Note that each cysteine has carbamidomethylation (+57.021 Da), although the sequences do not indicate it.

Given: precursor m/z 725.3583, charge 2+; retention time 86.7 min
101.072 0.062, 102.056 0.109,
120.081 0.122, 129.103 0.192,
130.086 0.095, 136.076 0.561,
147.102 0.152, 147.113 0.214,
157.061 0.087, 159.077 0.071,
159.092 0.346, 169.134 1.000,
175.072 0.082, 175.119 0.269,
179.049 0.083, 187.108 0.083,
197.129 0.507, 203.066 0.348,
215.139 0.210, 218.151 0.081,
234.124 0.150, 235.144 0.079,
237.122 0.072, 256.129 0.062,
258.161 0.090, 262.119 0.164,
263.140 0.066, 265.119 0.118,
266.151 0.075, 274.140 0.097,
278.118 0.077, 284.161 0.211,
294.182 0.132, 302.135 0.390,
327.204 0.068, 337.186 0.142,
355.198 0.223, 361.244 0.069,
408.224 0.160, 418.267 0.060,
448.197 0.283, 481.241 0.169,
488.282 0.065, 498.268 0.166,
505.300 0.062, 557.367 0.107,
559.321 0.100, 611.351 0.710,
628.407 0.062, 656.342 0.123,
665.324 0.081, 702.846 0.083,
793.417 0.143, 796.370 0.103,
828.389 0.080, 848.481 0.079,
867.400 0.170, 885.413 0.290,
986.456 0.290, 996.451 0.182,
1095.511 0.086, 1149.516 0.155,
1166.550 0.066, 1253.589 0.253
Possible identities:
1. PVSAVEAMCSSLAK - 99%
PTMs: only the fixed ones; Monoisotopic mass: 1448.7003 Da; Mass error: +1.2 ppm; Intensity explained: 36%; Backbone bonds with an ion: 11 of 13; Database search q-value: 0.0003; From protein: Pyruvate kinase (CHLRE_05g234700v5, A0A2K3DST4); Species: Chlamydomonas reinhardtii; Order not fixed by the main ion series: P1-V2, S11-L12
Assignments:
169.134: a2
197.129: b2
1253.589: y12
355.198: b4
147.113: y1
284.161: b3
129.103: y1-H2O
996.451: y9
867.400: y8
337.186: b4-H2O
102.056: immonium E
796.370: y7
130.086: y1-NH3
1095.511: y10
665.324: y6
218.151: y2
266.151: b3-H2O
327.204: a4
1166.550: y11
505.300: y5
418.267: y4

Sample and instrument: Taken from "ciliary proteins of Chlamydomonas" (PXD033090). The sample was obtained from Chlamydomonas reinhardtii. The sample: strain: 21gr (CC-1690, mt+); genotype: wild type; material: cilia. Digestion enzyme: trypsin. The fragmentation method was HCD, and the measurements were made on Q Exactive HF.